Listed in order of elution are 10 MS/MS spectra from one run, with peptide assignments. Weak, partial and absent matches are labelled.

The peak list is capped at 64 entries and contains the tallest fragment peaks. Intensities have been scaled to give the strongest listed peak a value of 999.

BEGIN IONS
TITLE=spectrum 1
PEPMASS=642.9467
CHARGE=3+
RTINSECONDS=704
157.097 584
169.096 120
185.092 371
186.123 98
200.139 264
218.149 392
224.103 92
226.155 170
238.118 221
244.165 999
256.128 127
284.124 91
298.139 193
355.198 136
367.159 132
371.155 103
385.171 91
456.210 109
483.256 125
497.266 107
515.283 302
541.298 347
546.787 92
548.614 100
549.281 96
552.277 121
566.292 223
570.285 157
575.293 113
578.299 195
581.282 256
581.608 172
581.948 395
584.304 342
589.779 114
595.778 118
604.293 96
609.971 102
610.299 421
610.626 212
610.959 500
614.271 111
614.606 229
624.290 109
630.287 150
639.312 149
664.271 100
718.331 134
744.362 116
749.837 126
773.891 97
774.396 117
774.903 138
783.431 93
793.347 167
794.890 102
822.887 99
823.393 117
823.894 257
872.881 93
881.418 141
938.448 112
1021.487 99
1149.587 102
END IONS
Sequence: SPGEAKS(+79.97)PGEAKS(+79.97)PAEPK
Chance of being right: 90%
Identified fragments:
244.165 y2
157.097 a2
185.092 b2
541.298 y5
298.139 internal PAE
226.155 y2-H2O
793.347 b16-H3PO4++
570.285 b6
630.287 y12-H3PO4++
639.312 b7-H3PO4
355.198 y3-H2O
483.256 internal PGEAK
552.277 b6-H2O
595.778 y11++
823.393 y16-H3PO4++ 13C
371.155 b4
822.887 y16-H3PO4++
224.103 b3-H2O
546.787 y11-H3PO4++
284.124 internal PGE

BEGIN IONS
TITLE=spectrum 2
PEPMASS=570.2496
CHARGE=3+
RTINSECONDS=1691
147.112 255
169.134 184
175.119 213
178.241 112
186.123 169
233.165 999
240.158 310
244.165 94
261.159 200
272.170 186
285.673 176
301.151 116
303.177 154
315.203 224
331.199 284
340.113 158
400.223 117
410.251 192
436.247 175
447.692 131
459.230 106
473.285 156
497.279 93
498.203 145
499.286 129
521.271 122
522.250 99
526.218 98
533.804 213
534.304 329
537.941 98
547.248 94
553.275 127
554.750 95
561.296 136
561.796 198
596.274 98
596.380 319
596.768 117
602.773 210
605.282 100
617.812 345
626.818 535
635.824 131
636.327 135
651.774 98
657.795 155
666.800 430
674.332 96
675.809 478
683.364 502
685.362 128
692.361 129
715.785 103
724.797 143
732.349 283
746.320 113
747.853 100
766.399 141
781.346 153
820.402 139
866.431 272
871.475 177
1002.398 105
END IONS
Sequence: FLEQSRS(+79.97)PSVS(+79.97)PSK
Chance of being right: 65%
Alternatives: FLEQS(+79.97)RSPSVS(+79.97)PSK [20%]; FLEQSRS(+79.97)PSVSPS(+79.97)K [5%]
The site of the modification is ambiguous.
Identified fragments (top candidate):
233.165 a2
683.364 y7-H3PO4
675.809 y12-H3PO4++
331.199 y3
732.349 y13-H3PO4++
147.112 y1
261.159 b2
781.346 y7
498.203 y4
724.797 y12++
499.286 y5-H3PO4
400.223 y4-H3PO4
715.785 y12-H2O++
605.282 b5
547.248 y10-H3PO4++

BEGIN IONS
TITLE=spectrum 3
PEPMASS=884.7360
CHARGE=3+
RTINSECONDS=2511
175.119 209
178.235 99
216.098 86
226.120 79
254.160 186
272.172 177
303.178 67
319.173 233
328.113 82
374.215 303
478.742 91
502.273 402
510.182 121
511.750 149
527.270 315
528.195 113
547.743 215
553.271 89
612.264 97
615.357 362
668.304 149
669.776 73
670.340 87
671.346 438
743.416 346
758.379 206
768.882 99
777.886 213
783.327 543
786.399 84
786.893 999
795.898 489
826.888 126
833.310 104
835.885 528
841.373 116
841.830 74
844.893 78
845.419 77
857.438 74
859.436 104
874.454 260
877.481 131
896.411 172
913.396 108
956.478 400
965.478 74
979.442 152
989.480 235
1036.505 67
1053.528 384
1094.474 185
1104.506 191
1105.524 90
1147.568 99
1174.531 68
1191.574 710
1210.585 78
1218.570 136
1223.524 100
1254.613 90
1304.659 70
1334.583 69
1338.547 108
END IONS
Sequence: QAEDTISNASSQLSS(+79.97)PPTSPQSSPR
Chance of being right: 40%
Alternatives: QAEDTISNASSQLS(+79.97)SPPTSPQSSPR [20%]; QAEDTISNASS(+79.97)QLSSPPTSPQSSPR [10%]; QAEDTISNAS(+79.97)SQLSSPPTSPQSSPR [10%]; other [20%]
The site of the modification is ambiguous.
Identified fragments (top candidate):
671.346 y6
956.478 y9
1053.528 y10
527.270 y10++
175.119 y1
758.379 y7
254.160 y2-H2O
272.172 y2
841.373 b8-H2O
528.195 b5-NH3
913.396 b9-NH3
478.742 y9++
1036.505 y10-NH3

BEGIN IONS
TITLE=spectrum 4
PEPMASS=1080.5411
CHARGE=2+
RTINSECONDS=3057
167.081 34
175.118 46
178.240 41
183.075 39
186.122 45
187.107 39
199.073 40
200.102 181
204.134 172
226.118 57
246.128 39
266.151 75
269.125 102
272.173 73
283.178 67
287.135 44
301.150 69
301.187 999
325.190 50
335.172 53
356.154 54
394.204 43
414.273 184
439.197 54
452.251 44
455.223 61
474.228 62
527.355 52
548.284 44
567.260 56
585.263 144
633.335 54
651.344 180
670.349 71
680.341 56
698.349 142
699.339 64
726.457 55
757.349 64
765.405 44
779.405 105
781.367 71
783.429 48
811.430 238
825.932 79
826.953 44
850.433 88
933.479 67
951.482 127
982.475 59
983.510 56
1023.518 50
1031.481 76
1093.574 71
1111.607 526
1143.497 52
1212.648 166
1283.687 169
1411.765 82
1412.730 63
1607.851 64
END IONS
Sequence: AQSVS(+79.97)PVQATPSGGSAQLLPGK
Chance of being right: 95%
Identified fragments:
301.187 y3
1111.607 y12
414.273 y4
200.102 b2
651.344 b7-H3PO4
204.134 y2
1283.687 y14
1212.648 y13
951.482 b10-H3PO4
779.405 b8-H3PO4
269.125 b3-H2O
850.433 b9-H3PO4
1411.765 y15
301.150 internal QAT
283.178 y3-H2O
1607.851 y17
455.223 b5-H3PO4
726.457 y7
633.335 y14-H2O++
527.355 y5
186.122 y2-H2O
287.135 b3
187.107 y2-NH3
183.075 b2-NH3

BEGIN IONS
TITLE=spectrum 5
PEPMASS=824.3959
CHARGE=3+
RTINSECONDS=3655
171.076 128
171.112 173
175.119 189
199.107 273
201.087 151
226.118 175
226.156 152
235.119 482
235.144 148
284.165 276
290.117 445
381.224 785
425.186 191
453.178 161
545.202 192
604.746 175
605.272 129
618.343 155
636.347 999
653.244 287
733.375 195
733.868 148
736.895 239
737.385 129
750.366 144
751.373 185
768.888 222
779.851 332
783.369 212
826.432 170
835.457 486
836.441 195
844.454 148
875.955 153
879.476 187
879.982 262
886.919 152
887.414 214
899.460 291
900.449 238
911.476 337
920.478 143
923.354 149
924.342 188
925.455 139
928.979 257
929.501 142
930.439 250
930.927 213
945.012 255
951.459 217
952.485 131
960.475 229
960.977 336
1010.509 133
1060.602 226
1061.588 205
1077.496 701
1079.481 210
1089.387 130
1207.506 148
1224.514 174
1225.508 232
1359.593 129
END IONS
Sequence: TGMYVATLAGSQS(+79.97)PKPLM(+15.99)VHMR
Chance of being right: 50%
Alternatives: TGMYVATLAGSQS(+79.97)PKPLMVHM(+15.99)R [30%]; TGMYVATLAGS(+79.97)QSPKPLM(+15.99)VHMR [10%]
The site of the modification is ambiguous.
Identified fragments (top candidate):
835.457 y7-CH4SO
290.117 b3
911.476 y17-H3PO4++
960.977 y17++ 13C
899.460 y7
960.475 y17++
1060.602 y9-CH4SO
768.888 y14-H3PO4++
951.459 y17-H2O++
733.375 y13-H3PO4++
425.186 a4
175.119 y1
453.178 b4
875.955 y16-H3PO4++
605.272 b6-H2O

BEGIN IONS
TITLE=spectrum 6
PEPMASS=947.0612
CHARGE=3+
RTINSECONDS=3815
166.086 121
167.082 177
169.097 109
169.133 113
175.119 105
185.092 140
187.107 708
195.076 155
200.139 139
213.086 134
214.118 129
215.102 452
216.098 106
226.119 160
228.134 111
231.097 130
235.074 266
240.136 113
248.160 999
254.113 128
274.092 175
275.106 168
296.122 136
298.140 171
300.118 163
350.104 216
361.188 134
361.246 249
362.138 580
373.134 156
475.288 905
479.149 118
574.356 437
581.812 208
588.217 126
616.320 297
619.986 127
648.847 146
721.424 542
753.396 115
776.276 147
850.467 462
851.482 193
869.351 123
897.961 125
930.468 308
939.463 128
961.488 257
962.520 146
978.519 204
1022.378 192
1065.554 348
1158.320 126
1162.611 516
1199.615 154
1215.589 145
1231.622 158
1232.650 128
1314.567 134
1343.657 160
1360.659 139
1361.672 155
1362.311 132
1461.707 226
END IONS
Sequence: DVM(+15.99)SDETNNEETES(+79.97)PSQEFVNITK
Chance of being right: 90%
Identified fragments:
248.160 y2
475.288 y4
187.107 a2
362.138 b3
721.424 y6
1162.611 y10
850.467 y7
215.102 b2
574.356 y5
1065.554 y9
616.320 y11-H3PO4++
235.074 internal M(+15.99)S
961.488 y8-NH3
361.246 y3
1461.707 y13-H3PO4
350.104 internal M(+15.99)SD
581.812 y10++
978.519 y8
1022.378 b9
167.082 internal PS-H2O
298.140 b3-CH4SO
1231.622 y11-H3PO4
373.134 internal NEE
776.276 b7-H2O
185.092 internal PS
200.139 internal NI-CO
361.188 internal FVN
213.086 internal ET-H2O
231.097 internal ET
214.118 internal VN
228.134 internal NI
216.098 internal TN

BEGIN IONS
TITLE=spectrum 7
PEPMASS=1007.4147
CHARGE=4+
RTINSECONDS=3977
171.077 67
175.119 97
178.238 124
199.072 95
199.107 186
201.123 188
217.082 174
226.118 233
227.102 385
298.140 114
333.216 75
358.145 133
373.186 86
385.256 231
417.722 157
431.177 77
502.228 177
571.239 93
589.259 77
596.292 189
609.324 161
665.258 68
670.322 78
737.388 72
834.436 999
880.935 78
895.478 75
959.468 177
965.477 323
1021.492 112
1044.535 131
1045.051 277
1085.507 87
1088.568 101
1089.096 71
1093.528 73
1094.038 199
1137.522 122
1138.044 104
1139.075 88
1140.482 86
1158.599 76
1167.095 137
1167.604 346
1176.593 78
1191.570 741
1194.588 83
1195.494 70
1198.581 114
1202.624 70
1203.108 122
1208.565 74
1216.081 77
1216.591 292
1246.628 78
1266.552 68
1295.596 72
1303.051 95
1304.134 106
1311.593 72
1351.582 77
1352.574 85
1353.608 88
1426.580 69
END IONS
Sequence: DLKGPS(+79.97)SQEDESGGLEDS(+79.97)PDRGAC(+57.02)STPEMPQFESVK
Chance of being right: 20%
Alternatives: DLKGPSS(+79.97)QEDESGGLEDS(+79.97)PDRGAC(+57.02)STPEMPQFESVK [15%]; DLKGPSSQEDES(+79.97)GGLEDS(+79.97)PDRGAC(+57.02)STPEMPQFESVK [5%]; other [60%]
The site of the modification is ambiguous.
Identified fragments (top candidate):
834.436 y7
1191.570 y10
965.477 y8
596.292 y10++
201.123 a2
199.107 b4-NH3++
502.228 internal PQFE
609.324 y5
417.722 y7++
358.145 internal PEM
373.186 internal PQF
589.259 internal PQFES
333.216 y3
737.388 y6
1195.494 b23-H3PO4++

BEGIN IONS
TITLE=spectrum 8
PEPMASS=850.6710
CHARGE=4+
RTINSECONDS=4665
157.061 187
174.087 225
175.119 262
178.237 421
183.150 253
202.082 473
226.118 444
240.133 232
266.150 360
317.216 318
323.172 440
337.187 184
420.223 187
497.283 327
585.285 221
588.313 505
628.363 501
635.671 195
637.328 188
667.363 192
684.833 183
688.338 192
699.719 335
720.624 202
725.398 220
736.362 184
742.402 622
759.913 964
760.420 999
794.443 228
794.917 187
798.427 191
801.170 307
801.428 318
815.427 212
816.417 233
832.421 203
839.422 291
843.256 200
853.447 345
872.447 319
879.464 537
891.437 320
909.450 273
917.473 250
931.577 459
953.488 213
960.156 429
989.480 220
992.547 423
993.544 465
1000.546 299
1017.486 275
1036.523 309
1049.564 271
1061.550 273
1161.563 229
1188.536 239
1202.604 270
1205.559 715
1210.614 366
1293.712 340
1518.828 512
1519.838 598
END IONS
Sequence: NSS(+79.97)AITS(+79.97)PKGSLPPAALEPQTTVIHNPVDGIK
Chance of being right: 30%
Alternatives: NSSAITS(+79.97)PKGS(+79.97)LPPAALEPQTTVIHNPVDGIK [20%]; NSSAIT(+79.97)S(+79.97)PKGSLPPAALEPQTTVIHNPVDGIK [15%]; NSS(+79.97)AITSPKGS(+79.97)LPPAALEPQTTVIHNPVDGIK [10%]; other [25%]
The site of the modification is ambiguous.
Identified fragments (top candidate):
760.420 y14++ 13C
759.913 y14++
1205.559 b12-H3PO4
742.402 y7
1519.838 y14 13C
879.464 y8
1518.828 y14
628.363 y6
202.082 b2
993.544 y9 13C
992.547 y9
266.150 internal PPA
1293.712 y12
699.719 y20+++
317.216 y3
1000.546 y19++
240.133 internal PAA
174.087 a2
815.427 y15-H2O++
667.363 y19+++
337.187 internal PPAA

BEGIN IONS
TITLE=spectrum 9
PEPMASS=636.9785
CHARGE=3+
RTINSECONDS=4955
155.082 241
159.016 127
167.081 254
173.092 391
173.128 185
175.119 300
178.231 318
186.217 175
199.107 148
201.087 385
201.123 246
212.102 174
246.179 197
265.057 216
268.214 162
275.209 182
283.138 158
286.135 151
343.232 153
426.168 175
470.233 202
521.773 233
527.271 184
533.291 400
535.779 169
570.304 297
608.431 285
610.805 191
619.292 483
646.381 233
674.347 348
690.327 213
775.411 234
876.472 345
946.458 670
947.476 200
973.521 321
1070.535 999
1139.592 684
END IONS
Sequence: AETSLGIPS(+79.97)PTEISAEVK
Chance of being right: 99%
Identified fragments:
1139.592 y11-H3PO4
619.292 y11++
533.291 y5
173.092 a2
201.087 b2
876.472 y8
973.521 y9
570.304 y11-H3PO4++
775.411 y7
521.773 y10-H3PO4++
646.381 y6
246.179 y2

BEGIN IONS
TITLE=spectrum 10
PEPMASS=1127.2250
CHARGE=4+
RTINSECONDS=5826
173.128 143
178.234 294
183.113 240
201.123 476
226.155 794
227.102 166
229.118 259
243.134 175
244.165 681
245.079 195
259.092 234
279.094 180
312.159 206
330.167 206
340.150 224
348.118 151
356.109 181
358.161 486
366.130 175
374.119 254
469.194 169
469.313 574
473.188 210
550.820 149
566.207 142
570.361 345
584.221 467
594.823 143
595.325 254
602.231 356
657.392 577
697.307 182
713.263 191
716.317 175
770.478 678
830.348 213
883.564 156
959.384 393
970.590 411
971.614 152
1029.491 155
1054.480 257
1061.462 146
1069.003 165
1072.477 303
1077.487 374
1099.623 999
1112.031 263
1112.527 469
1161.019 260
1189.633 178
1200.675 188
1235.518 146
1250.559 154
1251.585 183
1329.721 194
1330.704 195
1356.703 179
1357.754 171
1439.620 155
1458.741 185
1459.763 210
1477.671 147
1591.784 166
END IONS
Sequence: EVEEDLDELYDSLEMYNPS(+79.97)DS(+79.97)GPEMEETESILSTPKPK
Chance of being right: 65%
Alternatives: EVEEDLDELYDS(+79.97)LEMYNPSDS(+79.97)GPEMEETESILSTPKPK [10%]; EVEEDLDELYDS(+79.97)LEMYNPS(+79.97)DSGPEMEETESILSTPKPK [10%]; other [15%]
The site of the modification is ambiguous.
Identified fragments (top candidate):
1099.623 y10
226.155 y2-H2O
244.165 y2
770.478 y7
657.392 y6
469.313 y4
358.161 b3
201.123 a2
584.221 b5-H2O
970.590 y9
959.384 b8
602.231 b5
570.361 y5
1072.477 b9
1161.019 y21-H3PO4++
229.118 b2
374.119 internal EED
259.092 internal EE
340.150 b3-H2O
830.348 b7
473.188 internal VEED
330.167 a3
245.079 internal ED
1329.721 y12
1200.675 y11
697.307 b6-H2O
356.109 internal EED-H2O
243.134 internal EL
366.130 internal YDS
469.194 b4-H2O
227.102 internal PE
883.564 y8
348.118 internal YDS-H2O
1235.518 b10

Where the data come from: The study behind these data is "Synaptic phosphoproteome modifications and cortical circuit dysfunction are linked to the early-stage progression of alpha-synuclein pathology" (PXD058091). Sample source (organism): Mus musculus. Sample conditions: strain: C57; material: sensorimotor cortex homogenate; treatment: alpha-synuclein preformed fibrils; time: 3 months post-injection; extract: phosphopeptide enrichment (PolyMAC). The digestion used trypsin. Instrument: Orbitrap Fusion Lumos, HCD.